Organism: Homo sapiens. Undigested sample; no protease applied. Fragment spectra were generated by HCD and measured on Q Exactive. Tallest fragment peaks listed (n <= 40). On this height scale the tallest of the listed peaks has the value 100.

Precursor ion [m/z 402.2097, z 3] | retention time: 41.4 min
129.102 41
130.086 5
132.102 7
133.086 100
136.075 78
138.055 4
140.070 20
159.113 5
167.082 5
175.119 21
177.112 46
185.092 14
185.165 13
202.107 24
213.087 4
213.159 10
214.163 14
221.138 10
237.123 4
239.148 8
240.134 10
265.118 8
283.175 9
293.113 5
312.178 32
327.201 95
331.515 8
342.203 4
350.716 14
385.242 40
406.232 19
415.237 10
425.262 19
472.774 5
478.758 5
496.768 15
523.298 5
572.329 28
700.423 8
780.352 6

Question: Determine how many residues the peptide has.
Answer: Peptide length = 9 residues.

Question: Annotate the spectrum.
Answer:
y1 +R 175.119
y2 +H 312.178
y3 +L 425.262
y4 +F 572.329
y5 +K 700.423
y5 2+ 350.716
y6 2+ +E 415.237
y7 2+ +Y 496.768
y7 3+ 331.515
b2 +(-17.03)-QT 213.087
b6 780.352
y5-NH3 2+ 342.203
y6-H2O 2+ 406.232
a2 185.092
imm. Y 136.075

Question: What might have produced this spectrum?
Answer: (-17.03)-QTYEKFLHR (0.99)